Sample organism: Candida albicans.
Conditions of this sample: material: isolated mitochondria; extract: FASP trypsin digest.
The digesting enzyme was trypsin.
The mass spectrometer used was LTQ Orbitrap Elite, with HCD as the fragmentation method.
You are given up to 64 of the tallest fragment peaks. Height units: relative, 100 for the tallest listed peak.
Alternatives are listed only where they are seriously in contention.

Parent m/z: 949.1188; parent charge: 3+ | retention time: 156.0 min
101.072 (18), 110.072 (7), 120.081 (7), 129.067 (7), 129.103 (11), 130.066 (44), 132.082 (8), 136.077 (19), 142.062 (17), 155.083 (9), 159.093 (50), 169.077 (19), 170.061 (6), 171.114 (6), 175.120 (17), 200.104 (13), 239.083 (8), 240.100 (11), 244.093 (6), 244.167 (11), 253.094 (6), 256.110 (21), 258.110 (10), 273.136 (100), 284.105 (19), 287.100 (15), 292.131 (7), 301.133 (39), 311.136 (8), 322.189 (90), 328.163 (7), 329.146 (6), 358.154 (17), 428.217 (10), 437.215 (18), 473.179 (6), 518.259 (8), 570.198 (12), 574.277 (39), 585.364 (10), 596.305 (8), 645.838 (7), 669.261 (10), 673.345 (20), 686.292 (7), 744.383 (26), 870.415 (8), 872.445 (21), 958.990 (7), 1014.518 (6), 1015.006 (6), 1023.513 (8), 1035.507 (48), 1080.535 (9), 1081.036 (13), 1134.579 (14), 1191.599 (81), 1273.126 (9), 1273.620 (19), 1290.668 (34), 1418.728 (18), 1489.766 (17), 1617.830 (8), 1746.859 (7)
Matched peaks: 273.136 is a2, 322.189 is y2, 1191.599 is y10, 159.093 is W immonium, 1035.507 is y8, 574.277 is y4, 301.133 is b2, 1290.668 is y11, 744.383 is y6, 872.445 is y7, 673.345 is y5, 284.105 is b2-NH3, 136.077 is Y immonium, 1273.620 is y23 2+ isotope, 101.072 is Q immonium, 1418.728 is y12, 437.215 is y3, 358.154 is b3, 175.120 is y1, 1489.766 is y13, 287.100 is internal GND, 1134.579 is y9, 1081.036 is y19 2+ isotope, 200.104 is internal QA, 570.198 is b5-NH3, 240.100 is internal EQ-H2O, 258.110 is internal EQ, 669.261 is b6-NH3, 428.217 is y7-NH3 2+, 1273.126 is y23 2+, 1080.535 is y19 2+, 1617.830 is y14, 518.259 is y8 2+, 596.305 is y10 2+, 120.081 is F immonium, 958.990 is y17 2+, 328.163 is internal QAQ, 110.072 is H immonium, 1746.859 is y15, 645.838 is y11 2+, 686.292 is b6, 292.131 is internal YQ, 244.093 is internal DQ, 253.094 is internal HD, 329.146 is internal NDV, 473.179 is internal WGND, 171.114 is internal GL
Ranking:
1. NWGNDVDQGLEQAQVGVYQAVHDFR - 99%
Modifications: none
Elemental formula: C124H181N37O41
Calculated monoisotopic mass: 2844.3216 Da
Mass error: +4.6 ppm
Explained intensity: 82%
Bonds covered: 19 of 24
Organism: Candida albicans
Residues whose order the peaks leave open: N1-W2, N4-V6, D7-Q8, G9-L10